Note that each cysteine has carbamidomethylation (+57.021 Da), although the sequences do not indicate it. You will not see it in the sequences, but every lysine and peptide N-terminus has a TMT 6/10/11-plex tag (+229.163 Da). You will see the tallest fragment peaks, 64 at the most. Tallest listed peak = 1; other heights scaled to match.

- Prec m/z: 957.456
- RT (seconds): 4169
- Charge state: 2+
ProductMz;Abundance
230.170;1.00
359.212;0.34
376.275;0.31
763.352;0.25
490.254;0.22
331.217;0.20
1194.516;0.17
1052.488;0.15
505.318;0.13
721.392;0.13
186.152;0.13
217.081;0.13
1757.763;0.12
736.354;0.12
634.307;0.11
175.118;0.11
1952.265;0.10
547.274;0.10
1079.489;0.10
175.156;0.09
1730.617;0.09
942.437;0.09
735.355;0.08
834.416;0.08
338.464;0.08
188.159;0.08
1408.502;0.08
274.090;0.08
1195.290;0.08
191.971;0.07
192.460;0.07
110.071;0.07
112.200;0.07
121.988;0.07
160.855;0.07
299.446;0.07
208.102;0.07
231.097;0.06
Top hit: EMGSEVSEDSEEK
Probability correct: 99%
Lower-ranked matches: none found
Modified residues: only the fixed ones | Calculated mass: 1912.8977 Da | Share of listed intensity explained: 56% | Backbone bonds with an ion: 9 of 12 | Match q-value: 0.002 | From protein: GRIP and coiled-coil domain-containing protein 2 (GCC2, Q8IWJ2) | Taxon: Homo sapiens | Residues the ladder does not order: S7-D9, S10-E11
Matched peaks: 230.17 (cleaved tag) | 331.22 (a1) | 359.21 (b1) | 376.28 (y1) | 490.25 (b2) | 505.32 (y2) | 547.27 (b3) | 634.31 (b4) | 721.39 (y4) | 735.36 (a5) | 763.35 (b5) | 1052.49 (y7)

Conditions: The sample originates from Homo sapiens. Experimental condition: strain: HuCCT1; material: biliary tract cancer cells; extract: whole proteome. Proteolysis was carried out with trypsin. Which instrument? Q Exactive.